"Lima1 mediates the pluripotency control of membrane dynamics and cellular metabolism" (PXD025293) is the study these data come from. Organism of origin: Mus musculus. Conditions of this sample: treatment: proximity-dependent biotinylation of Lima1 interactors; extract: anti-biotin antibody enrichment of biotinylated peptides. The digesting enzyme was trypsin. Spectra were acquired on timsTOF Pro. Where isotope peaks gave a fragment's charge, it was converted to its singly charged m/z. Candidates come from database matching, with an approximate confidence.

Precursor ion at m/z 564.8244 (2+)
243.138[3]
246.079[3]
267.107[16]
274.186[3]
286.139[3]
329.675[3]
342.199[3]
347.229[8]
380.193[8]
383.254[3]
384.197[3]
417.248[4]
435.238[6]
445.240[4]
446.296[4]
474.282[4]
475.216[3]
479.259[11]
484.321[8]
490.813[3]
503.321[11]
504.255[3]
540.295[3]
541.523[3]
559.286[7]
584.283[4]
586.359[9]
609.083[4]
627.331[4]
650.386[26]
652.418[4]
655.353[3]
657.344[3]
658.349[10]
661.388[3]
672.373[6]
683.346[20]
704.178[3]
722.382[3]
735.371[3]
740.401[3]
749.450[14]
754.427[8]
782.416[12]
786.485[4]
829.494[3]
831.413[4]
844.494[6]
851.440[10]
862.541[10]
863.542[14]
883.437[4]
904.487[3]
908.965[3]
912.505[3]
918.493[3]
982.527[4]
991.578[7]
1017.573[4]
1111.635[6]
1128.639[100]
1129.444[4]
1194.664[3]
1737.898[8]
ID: HELVFGVSLK - 99%
Calculated mass: 1127.6339 Da
Error: +0.3 ppm
Matched intensity: 60%
Bonds covered: 9 of 9
Taxon: Mus musculus
Measured neutral mass: 1127.634 Da
Termini: one end was not made by the enzyme
Order not shown by the fragments: none
Peak labels:
1128.639: precursor+
650.386: y6+
683.346: b6+
267.107: b2+
749.450: y7+
782.416: b7+
503.321: y5+
479.259: b4+
851.440: b8-H2O+
862.541: y8+
754.427: a7+
347.229: y3+
380.193: b3+
991.578: y9+
435.238: b8++
417.248: int LVFG
982.527: b9+
446.296: y4+
342.199: int ELV
655.353: a6+